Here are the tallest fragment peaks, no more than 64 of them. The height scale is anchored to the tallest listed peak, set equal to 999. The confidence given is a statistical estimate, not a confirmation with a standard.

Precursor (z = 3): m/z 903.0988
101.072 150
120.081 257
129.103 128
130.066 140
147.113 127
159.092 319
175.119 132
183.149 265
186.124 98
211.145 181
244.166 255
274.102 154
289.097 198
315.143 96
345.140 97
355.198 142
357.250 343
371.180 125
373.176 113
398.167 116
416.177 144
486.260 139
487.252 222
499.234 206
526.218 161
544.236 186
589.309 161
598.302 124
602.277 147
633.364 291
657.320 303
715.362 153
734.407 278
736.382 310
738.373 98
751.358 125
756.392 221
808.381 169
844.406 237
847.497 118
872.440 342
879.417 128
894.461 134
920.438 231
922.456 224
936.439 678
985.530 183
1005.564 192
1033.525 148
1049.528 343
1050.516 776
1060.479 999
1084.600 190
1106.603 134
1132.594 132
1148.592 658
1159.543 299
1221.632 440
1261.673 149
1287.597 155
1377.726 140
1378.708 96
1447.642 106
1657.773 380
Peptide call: GFK[Carbamidomethyl]QAFWQPLC[Carbamidomethyl]QVSEELDDQPK - medium; alternatively [Carbamidomethyl]-GFKQAFWQPLC[Carbamidomethyl]QVSEELDDQPK - very low
Neutral mass: 2706.275 Da
Peak identities for the first candidate: y9 1060.479, b8 1050.516, y14 1657.773, immonium W 159.092, b6 736.382, y10 1159.543, immonium F 120.081, y2 244.166, y7 844.406, b7 922.456, y4 487.252, QPLC[Carbamidomethyl] internal 499.234, b5 589.309, y11 1287.597, y6 715.362, immonium Q 101.072, y5 602.277, y3-NH3 355.198, a7 894.461, y1-H2O 129.103, y1 147.113, PLC[Carbamidomethyl]QV internal 598.302, y12 1447.642

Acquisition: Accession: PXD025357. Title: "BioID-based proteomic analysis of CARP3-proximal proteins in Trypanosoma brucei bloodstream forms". The sample derives from Trypanosoma brucei. Sample details: material: cells; time: bloodstream form. Protein cleavage by trypsin. Instrument = Q Exactive. These are deconvoluted peaks, so an ion of higher charge, the precursor included, can appear at its 1+ m/z.